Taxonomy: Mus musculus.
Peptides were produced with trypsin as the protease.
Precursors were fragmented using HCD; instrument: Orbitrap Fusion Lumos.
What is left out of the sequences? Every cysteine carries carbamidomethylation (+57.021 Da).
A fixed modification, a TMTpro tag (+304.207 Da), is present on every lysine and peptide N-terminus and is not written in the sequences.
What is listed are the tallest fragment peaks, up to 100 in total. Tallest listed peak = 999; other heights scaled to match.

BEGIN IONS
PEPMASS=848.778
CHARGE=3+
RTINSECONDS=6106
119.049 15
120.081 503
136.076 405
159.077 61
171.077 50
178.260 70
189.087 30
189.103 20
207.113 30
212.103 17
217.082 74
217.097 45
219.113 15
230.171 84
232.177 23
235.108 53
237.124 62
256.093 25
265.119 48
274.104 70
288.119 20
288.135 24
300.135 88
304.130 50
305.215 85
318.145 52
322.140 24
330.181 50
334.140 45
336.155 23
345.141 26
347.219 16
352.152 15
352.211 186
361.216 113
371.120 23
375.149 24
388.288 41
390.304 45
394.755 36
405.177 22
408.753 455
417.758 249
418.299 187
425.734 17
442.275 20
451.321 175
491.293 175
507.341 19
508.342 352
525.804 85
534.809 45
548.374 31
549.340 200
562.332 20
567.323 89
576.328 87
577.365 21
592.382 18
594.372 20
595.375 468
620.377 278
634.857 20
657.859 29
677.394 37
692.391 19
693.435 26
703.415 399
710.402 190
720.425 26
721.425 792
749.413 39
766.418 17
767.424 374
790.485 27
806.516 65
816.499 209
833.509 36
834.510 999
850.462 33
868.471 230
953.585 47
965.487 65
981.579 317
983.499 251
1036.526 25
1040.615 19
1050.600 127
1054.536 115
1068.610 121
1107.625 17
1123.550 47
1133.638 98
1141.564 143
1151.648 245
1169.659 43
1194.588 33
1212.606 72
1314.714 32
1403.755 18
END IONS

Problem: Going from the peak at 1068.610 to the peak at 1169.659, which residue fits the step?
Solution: It works out to 101.049, which fits threonine (T) (residue mass 101.048).

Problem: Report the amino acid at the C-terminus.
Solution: Lysine (K).

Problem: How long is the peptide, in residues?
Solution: Its length is 19 residues.

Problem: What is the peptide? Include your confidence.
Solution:
  LMATLFSTYASADTGDSGK: 0.99

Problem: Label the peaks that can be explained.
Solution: 120.081 immonium F | 136.076 immonium Y | 159.077 internal-AS | 171.077 internal-ST-18 | 189.087 internal-ST | 207.113 internal-FS-28 | 217.082 internal-DT | 217.097 internal-FS-18 | 235.108 internal-FS | 237.124 internal-TY-28 | 256.093 internal-SAD-18 | 265.119 internal-TY | 274.104 internal-SAD | 288.119 internal-ADT | 304.130 internal-YAS-18 | 305.215 whole tag | 318.145 internal-FST-18 | 322.140 internal-YAS | 334.140 internal-STY-18 | 336.155 internal-FST | 345.141 internal-ASAD | 352.152 internal-STY | 375.149 internal-SADT | 390.304 a1 | 418.299 b1 | 425.734 y6-18^2 | 451.321 y1 | 508.342 y2 | 549.340 b2 | 577.365 y3-18 | 592.382 a3 | 595.375 y3 | 620.377 b3 | 692.391 y4-18 | 693.435 a4 | 703.415 b4-18 | 710.402 y4 | 721.425 b4 | 749.413 y5-18 | 767.424 y5 | 806.516 a5 | 816.499 b5-18 | 834.510 b5 | 850.462 y6-18 | 868.471 y6 | 953.585 a6 | 965.487 y7-18 | 981.579 b6 | 983.499 y7 | 1036.526 y8-18 | 1040.615 a7 | 1050.600 b7-18 | 1054.536 y8 | 1068.610 b7 | 1123.550 y9-18 | 1141.564 y9 | 1151.648 b8-18 | 1169.659 b8 | 1194.588 y10-18 | 1212.606 y10 | 1314.714 b9-18 | 1403.755 b10

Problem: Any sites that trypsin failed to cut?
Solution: No site was missed.

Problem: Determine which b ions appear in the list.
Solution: b1, b2, b3, b4, b5, b6, b7, b8 and b10.

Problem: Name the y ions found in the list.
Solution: y1, y2, y3, y4, y5, y6, y7, y8, y9 and y10.

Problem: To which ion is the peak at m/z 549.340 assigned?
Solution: Peak at m/z 549.340, assigned b2: the first 2 residues (LM), charge 1+.